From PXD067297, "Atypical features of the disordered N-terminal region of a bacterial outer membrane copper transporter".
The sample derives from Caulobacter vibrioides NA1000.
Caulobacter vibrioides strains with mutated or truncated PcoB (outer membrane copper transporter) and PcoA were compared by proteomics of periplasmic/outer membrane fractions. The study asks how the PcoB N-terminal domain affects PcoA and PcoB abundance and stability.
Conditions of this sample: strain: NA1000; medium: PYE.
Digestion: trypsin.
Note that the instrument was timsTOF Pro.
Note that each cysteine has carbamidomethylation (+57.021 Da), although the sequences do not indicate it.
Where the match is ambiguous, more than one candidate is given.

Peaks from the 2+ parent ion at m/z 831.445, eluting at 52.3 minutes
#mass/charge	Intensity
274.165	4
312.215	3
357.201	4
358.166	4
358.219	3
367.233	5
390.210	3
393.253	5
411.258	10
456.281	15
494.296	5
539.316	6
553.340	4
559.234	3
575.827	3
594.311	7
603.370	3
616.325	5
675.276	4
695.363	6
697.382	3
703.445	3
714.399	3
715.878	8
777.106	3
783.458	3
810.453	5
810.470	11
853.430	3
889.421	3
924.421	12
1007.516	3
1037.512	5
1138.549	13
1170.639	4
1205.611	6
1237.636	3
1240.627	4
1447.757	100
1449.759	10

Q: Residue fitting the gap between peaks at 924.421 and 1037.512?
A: Spacing 113.091 -> leucine or isoleucine (L/I), residue mass 113.084.

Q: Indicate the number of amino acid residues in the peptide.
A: 15 amino acid residues.

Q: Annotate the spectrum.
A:
- 390.210: y3 +GWK
- 594.311: y5 +FG
- 695.363: y6 +T
- 924.421: y8 +DN
- 1037.512: y9 +I
- 1138.549: y10 +T
- 1237.636: y11 +V
- 1447.757: y13 +PL
- 715.878: y13-17^2

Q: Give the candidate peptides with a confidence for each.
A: {"TIPLVTIDNTFGGWK": "99%"}

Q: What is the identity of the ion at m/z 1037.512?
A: At m/z 1037.512: y9, corresponding to the last 9 residues (IDNTFGGWK), charge 1+.

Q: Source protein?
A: ABC-type sulfate transport system, periplasmic component (CCNA_00288, A0A0H3C475), residues 315 to 329.

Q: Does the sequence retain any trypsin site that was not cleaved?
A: The peptide contains none.

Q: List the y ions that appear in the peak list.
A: y3, y5, y6, y8, y9, y10, y11 and y13.